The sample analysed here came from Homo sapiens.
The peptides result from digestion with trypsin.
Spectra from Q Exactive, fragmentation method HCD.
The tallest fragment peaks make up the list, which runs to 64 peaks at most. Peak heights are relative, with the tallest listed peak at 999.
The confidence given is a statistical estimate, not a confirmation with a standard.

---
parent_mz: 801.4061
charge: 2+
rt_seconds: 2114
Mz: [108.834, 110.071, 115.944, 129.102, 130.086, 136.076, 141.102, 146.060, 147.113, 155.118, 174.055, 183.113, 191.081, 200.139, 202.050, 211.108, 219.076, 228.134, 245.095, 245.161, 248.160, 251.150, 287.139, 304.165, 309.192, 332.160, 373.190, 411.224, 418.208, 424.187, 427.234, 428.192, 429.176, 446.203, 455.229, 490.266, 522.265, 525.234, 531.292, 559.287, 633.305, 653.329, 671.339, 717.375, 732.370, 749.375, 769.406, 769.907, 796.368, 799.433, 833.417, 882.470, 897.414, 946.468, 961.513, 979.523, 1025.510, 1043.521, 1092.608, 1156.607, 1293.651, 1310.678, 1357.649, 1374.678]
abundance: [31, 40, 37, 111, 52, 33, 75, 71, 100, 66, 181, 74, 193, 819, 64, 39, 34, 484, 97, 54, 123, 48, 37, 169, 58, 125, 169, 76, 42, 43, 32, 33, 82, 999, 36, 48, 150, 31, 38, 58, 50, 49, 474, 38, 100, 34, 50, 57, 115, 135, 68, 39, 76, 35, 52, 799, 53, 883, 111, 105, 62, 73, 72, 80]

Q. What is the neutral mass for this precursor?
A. 1600.798 Da, found by subtracting 1.00728 from the m/z and multiplying the difference by 2.

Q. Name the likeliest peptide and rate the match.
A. NIW(+31.99)IPM(+15.99)KPYYTK
Confidence: 90%
Competing matches: none

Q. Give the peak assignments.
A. y1-18 at 129.10; y1-17 at 130.09; Y immonium at 136.08; y1 at 147.11; a2 at 200.14; b2-17 at 211.11; b2 at 228.13; PM(+15.99) internal at 245.10; y2 at 248.16; IW(+31.99)-28 internal at 304.17; IW(+31.99) internal at 332.16; PM(+15.99)K internal at 373.19; y3 at 411.22; a3 at 418.21; PYY internal at 424.19; b3-18 at 428.19; b3-17 at 429.18; b3 at 446.20; y8-64(2+) at 490.27; y8(2+) at 522.27; PYYT internal at 525.23; a4 at 531.29; b4 at 559.29; PM(+15.99)KPY internal at 633.31; y5-18 at 653.33; y5 at 671.34; p-64(2+) at 769.41; p-64(2+) M+1 at 769.91; PM(+15.99)KPYY internal at 796.37; y6 at 799.43; y7-64 at 882.47; y7 at 946.47; y8-64 at 979.52; y8-18 at 1025.51; y8 at 1043.52; y9-64 at 1092.61; y9 at 1156.61; y10-64 at 1310.68; y10-17 at 1357.65; y10 at 1374.68